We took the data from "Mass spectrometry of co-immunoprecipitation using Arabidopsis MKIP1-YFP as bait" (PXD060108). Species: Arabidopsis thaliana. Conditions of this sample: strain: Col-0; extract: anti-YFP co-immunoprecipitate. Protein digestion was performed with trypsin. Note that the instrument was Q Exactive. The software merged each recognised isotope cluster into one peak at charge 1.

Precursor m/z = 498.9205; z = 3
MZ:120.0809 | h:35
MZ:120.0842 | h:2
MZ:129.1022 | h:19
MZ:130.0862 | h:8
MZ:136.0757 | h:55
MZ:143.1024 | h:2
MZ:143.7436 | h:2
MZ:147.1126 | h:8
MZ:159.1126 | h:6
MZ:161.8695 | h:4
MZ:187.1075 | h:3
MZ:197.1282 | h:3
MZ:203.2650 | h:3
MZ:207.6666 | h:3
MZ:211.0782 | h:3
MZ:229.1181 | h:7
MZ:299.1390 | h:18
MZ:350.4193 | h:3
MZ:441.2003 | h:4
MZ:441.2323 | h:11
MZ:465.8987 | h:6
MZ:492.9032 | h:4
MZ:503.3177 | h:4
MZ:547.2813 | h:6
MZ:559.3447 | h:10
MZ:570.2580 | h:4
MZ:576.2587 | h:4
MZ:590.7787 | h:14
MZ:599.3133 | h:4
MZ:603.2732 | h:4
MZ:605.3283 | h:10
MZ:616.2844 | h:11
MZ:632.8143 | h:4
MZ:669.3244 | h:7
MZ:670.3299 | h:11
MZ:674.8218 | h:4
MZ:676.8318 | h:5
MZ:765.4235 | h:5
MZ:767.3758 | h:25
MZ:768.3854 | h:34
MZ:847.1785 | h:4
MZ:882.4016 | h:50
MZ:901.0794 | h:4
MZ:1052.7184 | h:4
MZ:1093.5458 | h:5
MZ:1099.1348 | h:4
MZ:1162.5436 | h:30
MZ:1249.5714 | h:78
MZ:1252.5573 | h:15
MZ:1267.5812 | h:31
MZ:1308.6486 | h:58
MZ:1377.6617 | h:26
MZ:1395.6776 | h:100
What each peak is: none made
Call: none found
Observed mass: 1493.740 Da